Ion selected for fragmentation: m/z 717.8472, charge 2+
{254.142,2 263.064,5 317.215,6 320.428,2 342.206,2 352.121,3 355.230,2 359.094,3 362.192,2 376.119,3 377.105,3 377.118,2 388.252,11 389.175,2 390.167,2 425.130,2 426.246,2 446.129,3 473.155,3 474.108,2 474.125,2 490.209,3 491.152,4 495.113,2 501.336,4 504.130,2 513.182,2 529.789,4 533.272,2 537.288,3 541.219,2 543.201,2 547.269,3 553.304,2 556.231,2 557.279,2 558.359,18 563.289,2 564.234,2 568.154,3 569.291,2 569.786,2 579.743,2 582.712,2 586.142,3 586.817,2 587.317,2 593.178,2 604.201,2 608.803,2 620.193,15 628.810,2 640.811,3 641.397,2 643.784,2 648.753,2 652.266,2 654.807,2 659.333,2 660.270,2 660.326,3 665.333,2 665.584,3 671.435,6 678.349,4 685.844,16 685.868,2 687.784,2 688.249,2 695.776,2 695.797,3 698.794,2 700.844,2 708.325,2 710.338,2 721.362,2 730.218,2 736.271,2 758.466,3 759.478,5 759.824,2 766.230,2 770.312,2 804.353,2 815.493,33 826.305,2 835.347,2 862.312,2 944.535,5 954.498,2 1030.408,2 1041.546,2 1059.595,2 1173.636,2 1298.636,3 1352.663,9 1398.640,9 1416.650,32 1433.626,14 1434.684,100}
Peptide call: M[+15.9949]DNNEGSLGLAGLK (very high, 99%)
Chemical formula: C58H99N17O23S; Calculated mass: 1433.6820 Da; Matched intensity: 52%; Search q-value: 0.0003
What each peak is:
b2	263.064
y3	317.215
LGLA internal	355.230
b3-H2O	359.094
b3	377.118
y4	388.252
b4-NH3	474.125
b4	491.152
y5	501.336
y11(2+)	529.789
y6	558.359
y12(2+)	586.817
y12(2+) isotope	587.317
b5	620.193
y7	671.435
parent-CH4SO(2+)	685.844
y8	758.466
y9	815.493
y10	944.535
b10-NH3	1030.408
y11-NH3	1041.546
parent	1434.684

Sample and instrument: The protein sample was treated with trypsin for digestion.